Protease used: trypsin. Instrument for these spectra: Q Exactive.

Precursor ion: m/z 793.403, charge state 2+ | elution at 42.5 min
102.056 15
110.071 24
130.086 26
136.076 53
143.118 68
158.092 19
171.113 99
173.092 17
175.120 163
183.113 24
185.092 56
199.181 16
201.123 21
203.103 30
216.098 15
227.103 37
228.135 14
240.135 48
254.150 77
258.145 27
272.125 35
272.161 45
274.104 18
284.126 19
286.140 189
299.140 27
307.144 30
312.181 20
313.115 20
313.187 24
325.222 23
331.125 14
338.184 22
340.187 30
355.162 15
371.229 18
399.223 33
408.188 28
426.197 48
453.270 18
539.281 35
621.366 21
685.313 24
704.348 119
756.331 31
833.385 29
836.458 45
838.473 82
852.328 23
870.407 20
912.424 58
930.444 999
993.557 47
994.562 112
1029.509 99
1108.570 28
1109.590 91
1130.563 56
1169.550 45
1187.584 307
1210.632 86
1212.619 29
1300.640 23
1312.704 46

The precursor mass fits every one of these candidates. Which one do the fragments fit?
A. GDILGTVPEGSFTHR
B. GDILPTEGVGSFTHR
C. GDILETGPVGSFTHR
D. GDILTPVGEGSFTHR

Option A.

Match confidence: 98%
What each peak is:
175.12  y1
312.18  y2
704.35  y6
833.39  y7
930.44  y8
1029.51  y9
1130.56  y10
1187.58  y11
286.14  b3
399.22  b4
158.09  y1-NH3
408.19  y7-H2O 2+
912.42  y8-H2O
1169.55  y11-H2O
539.28  b6-H2O
258.15  a3
371.23  a4
143.12  internal LG-CO
171.11  internal LG
183.11  internal TV-H2O
201.12  internal TV
227.10  internal PE
254.15  internal LGT-H2O
272.16  internal LGT
274.10  internal EGS
284.13  internal PEG
102.06  Imm-E
110.07  Imm-H